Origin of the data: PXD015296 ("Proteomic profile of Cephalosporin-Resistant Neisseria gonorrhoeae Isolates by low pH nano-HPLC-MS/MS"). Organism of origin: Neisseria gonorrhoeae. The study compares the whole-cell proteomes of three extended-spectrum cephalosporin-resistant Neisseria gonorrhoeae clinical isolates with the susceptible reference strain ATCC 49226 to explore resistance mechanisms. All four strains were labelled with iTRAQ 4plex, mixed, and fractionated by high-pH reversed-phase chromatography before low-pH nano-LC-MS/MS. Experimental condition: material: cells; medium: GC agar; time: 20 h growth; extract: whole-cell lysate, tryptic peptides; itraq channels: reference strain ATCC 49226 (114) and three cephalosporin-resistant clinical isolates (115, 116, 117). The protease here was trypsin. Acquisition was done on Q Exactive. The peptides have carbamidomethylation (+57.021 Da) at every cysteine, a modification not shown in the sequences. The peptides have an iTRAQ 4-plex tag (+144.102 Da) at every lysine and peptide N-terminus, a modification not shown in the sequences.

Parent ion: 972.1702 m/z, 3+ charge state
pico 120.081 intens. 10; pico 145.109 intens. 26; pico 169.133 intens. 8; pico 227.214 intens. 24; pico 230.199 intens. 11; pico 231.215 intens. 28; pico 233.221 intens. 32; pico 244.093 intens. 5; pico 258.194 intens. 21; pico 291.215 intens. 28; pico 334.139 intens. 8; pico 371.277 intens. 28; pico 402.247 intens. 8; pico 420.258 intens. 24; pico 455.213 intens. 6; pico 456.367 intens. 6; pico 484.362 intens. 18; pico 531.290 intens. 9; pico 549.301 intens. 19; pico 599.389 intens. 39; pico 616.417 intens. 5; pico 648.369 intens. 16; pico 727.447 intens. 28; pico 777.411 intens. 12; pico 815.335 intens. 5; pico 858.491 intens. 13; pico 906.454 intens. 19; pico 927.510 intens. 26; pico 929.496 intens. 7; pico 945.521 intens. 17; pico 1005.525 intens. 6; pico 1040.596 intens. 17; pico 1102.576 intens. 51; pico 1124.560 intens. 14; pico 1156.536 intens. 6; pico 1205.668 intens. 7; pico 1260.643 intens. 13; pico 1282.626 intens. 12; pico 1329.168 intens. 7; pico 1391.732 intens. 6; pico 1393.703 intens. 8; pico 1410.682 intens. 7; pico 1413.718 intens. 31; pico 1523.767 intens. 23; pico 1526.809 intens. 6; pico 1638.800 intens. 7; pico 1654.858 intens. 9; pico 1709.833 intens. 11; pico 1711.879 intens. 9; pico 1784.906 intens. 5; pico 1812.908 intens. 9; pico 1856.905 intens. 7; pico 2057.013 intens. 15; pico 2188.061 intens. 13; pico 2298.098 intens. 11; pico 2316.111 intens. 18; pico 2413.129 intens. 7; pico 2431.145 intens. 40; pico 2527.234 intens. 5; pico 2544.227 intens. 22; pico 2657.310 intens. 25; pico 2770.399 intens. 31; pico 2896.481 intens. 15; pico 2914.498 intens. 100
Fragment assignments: 291.215 -> y1 | 420.258 -> y2 | 549.301 -> y3 | 648.369 -> y4 | 777.411 -> y5 | 906.454 -> y6 | 1005.525 -> y7 | 1102.576 -> y8 | 1260.643 -> y10 | 1638.800 -> y13 | 1709.833 -> y14 | 1856.905 -> y15 | 2057.013 -> y17 | 2188.061 -> y18 | 2316.111 -> y19 | 2431.145 -> y20 | 2544.227 -> y21 | 2657.310 -> y22 | 1329.168 -> y22(2+) | 258.194 -> b1 | 371.277 -> b2 | 484.362 -> b3 | 599.389 -> b4 | 727.447 -> b5 | 858.491 -> b6 | 945.521 -> b7 | 1205.668 -> b9 | 1413.718 -> b11 | 1526.809 -> b12 | 1654.858 -> b13 | 1711.879 -> b14 | 402.247 -> y2-18 | 531.290 -> y3-18 | 2298.098 -> y19-18 | 2413.129 -> y20-18 | 927.510 -> b7-18 | 1040.596 -> b8-18 | 230.199 -> a1 | 456.367 -> a3 | 2914.498 -> precursor | 244.093 -> int DQ | 455.213 -> int PVEE | 120.081 -> imm. F | 145.109 -> cleaved tag
Assignment: ILIDQMSIFADLQGTPVEEVEEK with a sodium ion in place of a proton (+21.982 Da) (unlocalised) (90%)
Protein match: DNA-directed RNA polymerase subunit alpha (rpoA, Q5F5V2); Position in protein: 222-244; Organism: Neisseria gonorrhoeae